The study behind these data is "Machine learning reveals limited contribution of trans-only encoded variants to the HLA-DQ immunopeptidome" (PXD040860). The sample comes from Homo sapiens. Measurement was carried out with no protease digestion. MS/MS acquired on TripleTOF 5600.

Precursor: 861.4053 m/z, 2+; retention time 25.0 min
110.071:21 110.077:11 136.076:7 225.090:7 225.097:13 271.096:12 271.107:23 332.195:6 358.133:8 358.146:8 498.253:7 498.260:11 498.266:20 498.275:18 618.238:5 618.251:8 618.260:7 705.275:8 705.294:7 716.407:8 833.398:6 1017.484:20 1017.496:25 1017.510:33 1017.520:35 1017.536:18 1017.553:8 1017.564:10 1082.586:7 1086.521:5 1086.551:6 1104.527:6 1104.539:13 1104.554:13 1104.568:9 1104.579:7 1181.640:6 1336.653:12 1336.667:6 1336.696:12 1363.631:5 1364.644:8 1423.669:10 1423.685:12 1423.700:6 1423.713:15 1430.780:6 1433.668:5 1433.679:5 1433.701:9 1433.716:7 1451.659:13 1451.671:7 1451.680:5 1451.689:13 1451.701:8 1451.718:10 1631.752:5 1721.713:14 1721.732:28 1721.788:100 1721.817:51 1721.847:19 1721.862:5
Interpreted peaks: parent at 1721.79; b_8 at 1017.52; y_2 at 271.11; imm(H) at 110.07; b_9 at 1104.55; y_5 at 618.25; y_3 at 358.13; b_6 at 716.41; y_6 at 705.28; b_12 at 1451.70; b_11 at 1364.64; imm(Y) at 136.08; b_3 at 332.20; b_9-H2O at 1086.55; a_12 at 1423.70; a_11 at 1336.67; b_12-H2O at 1433.68
Putative peptide: AIFLRDWDSPYSHD (strong, 90%)
Modifications: none
Chemical formula: C79H108N20O24
Mass error: +6.7 ppm
Explained intensity: 33%
Organism: Homo sapiens